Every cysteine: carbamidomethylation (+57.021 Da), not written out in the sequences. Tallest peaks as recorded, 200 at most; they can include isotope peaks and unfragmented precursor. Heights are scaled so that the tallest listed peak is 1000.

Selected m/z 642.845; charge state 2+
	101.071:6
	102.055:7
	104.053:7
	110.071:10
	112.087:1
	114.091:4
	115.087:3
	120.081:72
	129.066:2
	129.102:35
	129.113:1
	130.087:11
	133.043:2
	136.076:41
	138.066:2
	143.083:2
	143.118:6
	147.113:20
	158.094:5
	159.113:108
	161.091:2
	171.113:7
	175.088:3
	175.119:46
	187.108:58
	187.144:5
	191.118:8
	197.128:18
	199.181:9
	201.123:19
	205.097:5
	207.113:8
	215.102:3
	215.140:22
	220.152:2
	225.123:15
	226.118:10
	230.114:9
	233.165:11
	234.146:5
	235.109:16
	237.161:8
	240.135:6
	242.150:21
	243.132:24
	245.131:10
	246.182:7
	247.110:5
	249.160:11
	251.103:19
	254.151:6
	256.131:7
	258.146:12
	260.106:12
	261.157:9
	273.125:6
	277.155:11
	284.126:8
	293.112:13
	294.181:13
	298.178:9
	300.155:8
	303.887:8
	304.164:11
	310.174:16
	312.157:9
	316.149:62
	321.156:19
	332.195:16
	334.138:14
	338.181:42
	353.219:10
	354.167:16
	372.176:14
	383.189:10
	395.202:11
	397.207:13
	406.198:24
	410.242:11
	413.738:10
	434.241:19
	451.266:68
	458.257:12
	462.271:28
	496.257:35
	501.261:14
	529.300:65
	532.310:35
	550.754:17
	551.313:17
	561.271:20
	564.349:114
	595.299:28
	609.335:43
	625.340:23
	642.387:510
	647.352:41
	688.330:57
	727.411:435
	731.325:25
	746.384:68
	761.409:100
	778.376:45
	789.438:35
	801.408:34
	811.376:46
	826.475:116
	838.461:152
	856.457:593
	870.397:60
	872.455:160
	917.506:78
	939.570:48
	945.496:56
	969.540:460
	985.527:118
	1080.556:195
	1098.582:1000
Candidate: SVELEYLLYR, probability 0.99
Mods: none; Bonds covered: 8 of 9; Precursor neutral mass: 1283.675 Da
Ions assigned: y1 at 175.119, y2 at 338.181, y3 at 451.266, y4 at 564.349, y5 at 727.411, y6 at 856.457, y7 at 969.540, y8 at 1098.582, b2 at 187.108, b3 at 316.149, y1-NH3 at 158.094, y2-NH3 at 321.156, y3-NH3 at 434.241, a2 at 159.113, int(EL-CO) at 215.140, int(EL-H2O) at 225.123, int(EL) at 243.132, int(YL-CO) at 249.160, int(YL) at 277.155, int(EY) at 293.112, int(ELE-H2O) at 354.167, int(ELE) at 372.176, int(LEY) at 406.198, imm E at 102.055, imm R-NH3 at 112.087, imm R at 129.113, imm Y at 136.076

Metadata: The sample was taken from Polytomella sp. SAG 198.80. Sample details: strain: SAG 198.80; material: cells; medium: HBP medium with butyrate (1 gC/L); time: exponential growth phase. The protein sample was treated with trypsin for digestion. The peptides were measured on Q Exactive HF.